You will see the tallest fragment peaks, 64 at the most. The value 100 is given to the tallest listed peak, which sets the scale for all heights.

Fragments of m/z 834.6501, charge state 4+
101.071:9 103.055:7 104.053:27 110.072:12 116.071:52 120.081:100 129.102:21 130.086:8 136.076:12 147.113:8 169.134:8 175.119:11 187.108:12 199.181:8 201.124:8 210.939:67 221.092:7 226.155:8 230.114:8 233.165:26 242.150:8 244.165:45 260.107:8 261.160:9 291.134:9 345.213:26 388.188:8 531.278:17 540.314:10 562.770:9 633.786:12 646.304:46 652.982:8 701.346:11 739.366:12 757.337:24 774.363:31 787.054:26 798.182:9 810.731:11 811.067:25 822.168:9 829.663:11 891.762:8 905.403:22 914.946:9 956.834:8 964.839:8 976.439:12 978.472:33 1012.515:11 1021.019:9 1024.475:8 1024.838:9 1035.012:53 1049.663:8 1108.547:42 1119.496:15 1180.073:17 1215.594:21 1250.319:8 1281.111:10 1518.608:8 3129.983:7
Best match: VSLGDKEFEDAVTIHADQIFEAM(ox)QNGETPK [0.90]
Elemental formula: C144H223N37O52S
Calculated mass: 3334.5664 Da
Matched intensity: 38%
Backbone bonds with an ion: 8 of 29
Protein match: DegV domain-containing protein YitS (yitS, P70945)
Taxon: Bacillus subtilis
Precursor neutral mass: 3334.571 Da
Fragment ions: 147.113 [y1] | 244.165 [y2] | 345.213 [y3] | 531.278 [y5] | 187.108 [b2] | 978.472 [b18++] | 1035.012 [b19++] | 1108.547 [b20++] | 739.366 [b20+++] | 129.102 [y1-H2O] | 130.086 [y1-NH3] | 226.155 [y2-H2O] | 101.071 [immonium Q] | 104.053 [immonium M] | 110.072 [immonium H] | 120.081 [immonium F]

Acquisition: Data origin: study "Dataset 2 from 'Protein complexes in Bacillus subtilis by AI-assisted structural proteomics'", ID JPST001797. The analysed material came from Bacillus subtilis subsp. subtilis str. 168. Sample details: strain: 168; material: cell debris (insoluble fraction); treatment: in-cell crosslinking with DSSO; fraction: SCX 7. Proteins were proteolysed with trypsin. The mass spectrometer was Q Exactive HF.